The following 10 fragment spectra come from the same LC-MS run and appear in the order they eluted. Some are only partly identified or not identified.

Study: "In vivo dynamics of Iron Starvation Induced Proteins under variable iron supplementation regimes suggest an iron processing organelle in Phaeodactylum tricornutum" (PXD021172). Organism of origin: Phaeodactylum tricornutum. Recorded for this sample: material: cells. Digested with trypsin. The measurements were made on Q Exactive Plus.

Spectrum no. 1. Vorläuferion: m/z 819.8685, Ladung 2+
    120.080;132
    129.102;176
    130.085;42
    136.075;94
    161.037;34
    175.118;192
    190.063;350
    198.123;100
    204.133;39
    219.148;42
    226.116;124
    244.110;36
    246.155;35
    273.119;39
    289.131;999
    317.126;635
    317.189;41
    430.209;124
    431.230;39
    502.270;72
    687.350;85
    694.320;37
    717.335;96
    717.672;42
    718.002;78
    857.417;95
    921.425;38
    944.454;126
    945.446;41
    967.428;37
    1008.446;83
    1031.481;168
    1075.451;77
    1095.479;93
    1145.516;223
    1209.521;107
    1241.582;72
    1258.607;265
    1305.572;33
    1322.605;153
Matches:
- (+57.02)-C(+57.02)VLNSSSM(+15.99)GQANAAR (0.65)
- anything else (0.35)
Fragment matches:
175.118  y1+
246.155  y2+
317.189  y3+
431.230  y4+
502.270  y5+
687.350  y7+
921.425  y9+
1008.446  y10+
1095.479  y11+
1209.521  y12+
1322.605  y13+
317.126  b2+
430.209  b3+
857.417  y9-CH4SO+
944.454  y10-CH4SO+
1031.481  y11-CH4SO+
1145.516  y12-CH4SO+
1258.607  y13-CH4SO+
1305.572  y13-NH3+
190.063  a1+
289.131  a2+

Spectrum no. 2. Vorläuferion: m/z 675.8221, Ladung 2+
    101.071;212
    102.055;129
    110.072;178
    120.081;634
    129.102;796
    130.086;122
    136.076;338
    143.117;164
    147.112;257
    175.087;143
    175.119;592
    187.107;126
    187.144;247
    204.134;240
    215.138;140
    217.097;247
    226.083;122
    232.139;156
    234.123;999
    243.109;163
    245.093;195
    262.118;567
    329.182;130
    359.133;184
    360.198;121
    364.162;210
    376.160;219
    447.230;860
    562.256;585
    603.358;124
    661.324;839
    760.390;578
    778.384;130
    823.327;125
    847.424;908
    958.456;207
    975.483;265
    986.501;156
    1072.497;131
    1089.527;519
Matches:
- TIDVVC(+57.02)TSE(+57.02)NR (0.35)
- TARGPSMSC(+57.02)TPGK with an M+1 precursor (0.20)
- anything else (0.45)
Fragment matches under the best match:
175.119  y1+
562.256  y4+
823.327  y6+
215.138  b2+
187.144  a2+

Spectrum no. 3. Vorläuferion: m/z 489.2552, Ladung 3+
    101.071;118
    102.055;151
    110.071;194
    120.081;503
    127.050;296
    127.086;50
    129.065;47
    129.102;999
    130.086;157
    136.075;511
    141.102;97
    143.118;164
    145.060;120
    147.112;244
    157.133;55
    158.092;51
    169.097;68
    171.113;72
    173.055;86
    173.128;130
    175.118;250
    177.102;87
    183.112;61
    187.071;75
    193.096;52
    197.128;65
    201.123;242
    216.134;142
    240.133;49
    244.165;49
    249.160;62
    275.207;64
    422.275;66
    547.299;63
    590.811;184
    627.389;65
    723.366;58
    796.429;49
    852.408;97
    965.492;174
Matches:
- GDISKLED(+57.02)EFKK (0.35)
- GDISKLEDE(+57.02)FKK (0.35)
- anything else (0.30)
Fragment matches under the best match:
147.112  y1+
275.207  y2+
422.275  y3+
723.366  y5+
852.408  y6+
965.492  y7+
547.299  y8++
590.811  y9++
173.055  b2+
129.102  y1-H2O+
130.086  y1-NH3+
145.060  a2+
102.055  Imm-E
120.081  Imm-F

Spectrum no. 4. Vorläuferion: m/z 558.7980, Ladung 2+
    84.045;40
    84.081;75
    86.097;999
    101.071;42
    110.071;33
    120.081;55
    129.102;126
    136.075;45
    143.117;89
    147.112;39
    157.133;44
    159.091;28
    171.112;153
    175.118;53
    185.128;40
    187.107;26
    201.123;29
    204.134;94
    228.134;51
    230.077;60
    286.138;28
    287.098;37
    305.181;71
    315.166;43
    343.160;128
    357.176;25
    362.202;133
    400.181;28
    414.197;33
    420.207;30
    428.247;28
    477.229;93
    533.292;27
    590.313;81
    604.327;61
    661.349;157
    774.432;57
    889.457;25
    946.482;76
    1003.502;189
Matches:
- LGGDIALD(+57.02)GTK (0.30)
- LGGDIALDGTK(+57.02) (0.25)
- anything else (0.45)
Fragment matches under the best match:
147.112  y1+
305.181  y3+
477.229  y4+
590.313  y5+
661.349  y6+
774.432  y7+
889.457  y8+
946.482  y9+
1003.502  y10+
171.112  b2+
228.134  b3+
343.160  b4+
129.102  y1-H2O+
143.117  a2+
315.166  a4+
157.133  internal IA-CO
185.128  internal IA
230.077  internal D(+57.02)G
286.138  internal LD(+57.02)
357.176  internal ALD(+57.02)
414.197  internal ALD(+57.02)G
84.081  Imm-K-NH3
86.097  Imm-L/I

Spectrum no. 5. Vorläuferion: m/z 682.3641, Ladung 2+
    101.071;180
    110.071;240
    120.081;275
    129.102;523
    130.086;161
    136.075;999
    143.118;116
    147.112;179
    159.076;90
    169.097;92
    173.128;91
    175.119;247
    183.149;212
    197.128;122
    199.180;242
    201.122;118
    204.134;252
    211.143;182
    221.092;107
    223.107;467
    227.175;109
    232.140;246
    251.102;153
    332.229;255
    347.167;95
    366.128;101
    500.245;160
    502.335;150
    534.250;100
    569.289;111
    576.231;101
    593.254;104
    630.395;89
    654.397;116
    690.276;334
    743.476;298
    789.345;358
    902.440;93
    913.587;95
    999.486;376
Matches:
- YGDDGILQAVK(+57.02)K (0.75)
- anything else (0.25)
Fragment matches:
147.112  y1+
332.229  y2+
502.335  y4+
630.395  y5+
743.476  y6+
913.587  y8+
221.092  b2+
129.102  y1-H2O+
130.086  y1-NH3+
101.071  Imm-Q
136.075  Imm-Y

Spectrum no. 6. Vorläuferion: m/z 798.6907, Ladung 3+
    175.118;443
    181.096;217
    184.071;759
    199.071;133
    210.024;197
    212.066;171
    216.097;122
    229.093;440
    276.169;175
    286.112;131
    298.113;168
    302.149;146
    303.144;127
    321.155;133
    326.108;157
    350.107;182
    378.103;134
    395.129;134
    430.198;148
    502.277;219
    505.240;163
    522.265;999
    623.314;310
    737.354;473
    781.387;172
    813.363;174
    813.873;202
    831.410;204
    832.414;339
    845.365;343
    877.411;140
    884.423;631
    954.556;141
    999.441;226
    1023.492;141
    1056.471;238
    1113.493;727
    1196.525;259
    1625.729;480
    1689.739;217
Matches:
- (+57.02)-GNGGSFKPGFQM(+15.99)GGDFNTPSYR (0.45)
- (+57.02)-GNGGSFKP(+15.99)GFQMGGDFNTPSYR (0.25)
- anything else (0.30)
Fragment matches under the best match:
175.118  y1+
522.265  y4+
623.314  y5+
737.354  y6+
884.423  y7+
999.441  y8+
1056.471  y9+
1113.493  y10+
1689.739  y15+
845.365  y15++
229.093  b2+
286.112  b3+
321.155  y2-NH3+
505.240  y4-NH3+
1196.525  y11-CH4SO+
1625.729  y15-CH4SO+
813.363  y15-CH4SO++
212.066  b2-NH3+
326.108  b4-NH3+
216.097  internal NT
276.169  internal FK
302.149  internal PGF
813.873  y15-CH4SO++ isotope

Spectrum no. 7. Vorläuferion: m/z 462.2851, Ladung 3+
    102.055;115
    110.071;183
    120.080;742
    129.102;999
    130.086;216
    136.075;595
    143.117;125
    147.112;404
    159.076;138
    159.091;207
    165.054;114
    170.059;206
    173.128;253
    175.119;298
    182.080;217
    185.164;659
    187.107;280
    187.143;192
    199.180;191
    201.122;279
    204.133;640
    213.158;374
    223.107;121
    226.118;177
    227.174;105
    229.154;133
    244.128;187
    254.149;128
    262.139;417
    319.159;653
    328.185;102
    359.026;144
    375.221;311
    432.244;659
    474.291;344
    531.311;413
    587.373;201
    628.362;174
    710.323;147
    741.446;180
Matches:
- VKEIASLLVLD(+57.02)K (0.40)
- (+57.02)-VKEIASLLVLDK (0.20)
- VKE(+57.02)IASLLVLDK (0.05)
- anything else (0.35)
Fragment matches under the best match:
147.112  y1+
319.159  y2+
432.244  y3+
531.311  y4+
628.362  b6+
741.446  b7+
129.102  y1-H2O+
130.086  y1-NH3+
102.055  Imm-E

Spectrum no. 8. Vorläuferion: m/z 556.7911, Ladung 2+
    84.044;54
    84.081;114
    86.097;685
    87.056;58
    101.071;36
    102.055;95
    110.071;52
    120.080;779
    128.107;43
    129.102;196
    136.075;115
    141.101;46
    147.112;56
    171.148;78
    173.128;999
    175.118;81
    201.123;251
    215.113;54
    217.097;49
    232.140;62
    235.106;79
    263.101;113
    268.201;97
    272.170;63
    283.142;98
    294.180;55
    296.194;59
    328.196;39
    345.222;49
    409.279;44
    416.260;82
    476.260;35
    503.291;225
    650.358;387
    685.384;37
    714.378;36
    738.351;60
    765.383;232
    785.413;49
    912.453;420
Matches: not identified

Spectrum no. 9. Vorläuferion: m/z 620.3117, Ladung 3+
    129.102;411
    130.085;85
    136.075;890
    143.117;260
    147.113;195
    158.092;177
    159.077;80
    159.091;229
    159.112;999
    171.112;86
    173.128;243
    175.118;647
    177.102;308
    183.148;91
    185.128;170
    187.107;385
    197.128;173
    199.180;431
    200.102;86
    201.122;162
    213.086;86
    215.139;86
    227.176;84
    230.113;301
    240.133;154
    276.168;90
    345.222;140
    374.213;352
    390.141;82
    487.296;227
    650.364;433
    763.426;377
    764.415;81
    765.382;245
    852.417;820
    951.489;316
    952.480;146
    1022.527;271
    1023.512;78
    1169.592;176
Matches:
- SVTAGC(+57.02)IFAVSDYLAQR with an M+1 precursor (0.99)
Fragment matches:
175.118  y1+
374.213  y3+
487.296  y4+
650.364  y5+
765.382  y6+
852.417  y7+
951.489  y8+
1022.527  y9+
1169.592  y10+
187.107  b2+
158.092  y1-NH3+
159.112  a2+
143.117  internal AV-CO
171.112  internal AV
173.128  internal VT-CO
185.128  internal LA
200.102  internal AQ
201.122  internal VT
230.113  internal TAG
390.141  internal TAGC(+57.02)
136.075  Imm-Y

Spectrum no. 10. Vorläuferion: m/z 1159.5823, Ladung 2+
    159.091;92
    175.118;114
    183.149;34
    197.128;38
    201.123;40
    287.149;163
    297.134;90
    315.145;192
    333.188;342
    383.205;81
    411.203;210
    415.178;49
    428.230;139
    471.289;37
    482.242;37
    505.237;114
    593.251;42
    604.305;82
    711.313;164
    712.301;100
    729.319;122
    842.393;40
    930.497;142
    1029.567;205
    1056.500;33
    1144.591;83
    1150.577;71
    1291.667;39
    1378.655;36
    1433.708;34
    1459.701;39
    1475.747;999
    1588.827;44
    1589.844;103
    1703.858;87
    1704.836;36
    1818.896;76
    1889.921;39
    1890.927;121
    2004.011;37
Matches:
- QWIADDIPSFDVGGLVVGDGTR with an M+1 precursor (0.99)
Fragment matches:
175.118  y1+
333.188  y3+
505.237  y5+
604.305  y6+
930.497  y10+
1029.567  y11+
1144.591  y12+
1291.667  y13+
1475.747  y15+
1588.827  y16+
1703.858  y17+
1818.896  y18+
1889.921  y19+
315.145  b2+
428.230  b3+
729.319  b6+
297.134  b2-H2O+
411.203  b3-NH3+
482.242  b4-NH3+
711.313  b6-H2O+
287.149  a2+
415.178  internal IADD
159.091  Imm-W
1589.844  y16+ isotope
1890.927  y19+ isotope